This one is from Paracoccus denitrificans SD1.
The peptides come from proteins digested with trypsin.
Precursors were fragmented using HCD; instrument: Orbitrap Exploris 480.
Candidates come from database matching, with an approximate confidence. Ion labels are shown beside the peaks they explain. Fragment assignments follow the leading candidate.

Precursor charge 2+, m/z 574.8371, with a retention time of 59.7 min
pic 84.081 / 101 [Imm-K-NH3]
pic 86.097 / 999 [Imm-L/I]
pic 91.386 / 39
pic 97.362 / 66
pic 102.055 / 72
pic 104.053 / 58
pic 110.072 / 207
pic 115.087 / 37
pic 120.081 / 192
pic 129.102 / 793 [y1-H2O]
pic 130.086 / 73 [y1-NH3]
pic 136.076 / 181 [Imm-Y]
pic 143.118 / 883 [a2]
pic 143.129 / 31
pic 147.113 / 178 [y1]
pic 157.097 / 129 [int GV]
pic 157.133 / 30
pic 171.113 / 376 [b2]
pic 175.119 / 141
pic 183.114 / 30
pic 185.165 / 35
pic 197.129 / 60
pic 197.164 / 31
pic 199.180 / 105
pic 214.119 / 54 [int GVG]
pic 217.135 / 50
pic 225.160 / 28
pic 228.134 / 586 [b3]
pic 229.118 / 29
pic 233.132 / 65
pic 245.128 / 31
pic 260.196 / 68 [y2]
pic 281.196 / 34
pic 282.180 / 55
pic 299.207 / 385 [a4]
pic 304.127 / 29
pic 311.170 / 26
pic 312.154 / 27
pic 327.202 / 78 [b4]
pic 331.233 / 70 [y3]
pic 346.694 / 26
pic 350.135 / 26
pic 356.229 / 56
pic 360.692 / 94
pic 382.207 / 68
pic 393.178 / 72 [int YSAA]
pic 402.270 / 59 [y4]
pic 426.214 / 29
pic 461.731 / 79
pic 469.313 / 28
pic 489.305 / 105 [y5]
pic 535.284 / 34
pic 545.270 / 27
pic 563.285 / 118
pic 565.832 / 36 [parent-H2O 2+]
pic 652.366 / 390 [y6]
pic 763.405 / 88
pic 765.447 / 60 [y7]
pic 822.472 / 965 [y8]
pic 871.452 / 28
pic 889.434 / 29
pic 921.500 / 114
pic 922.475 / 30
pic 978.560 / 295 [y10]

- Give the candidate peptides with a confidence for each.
  GLGVGIYSAAIK
Conf.: very high
Not ruled out: none

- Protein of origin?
  Selenide, water dikinase (selD, A1B5L3), residues 178 to 189.

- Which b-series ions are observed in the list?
  b2, b3 and b4.

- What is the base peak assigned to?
  Peak at m/z 86.097, assigned Imm-L/I: the immonium ion of leucine or isoleucine.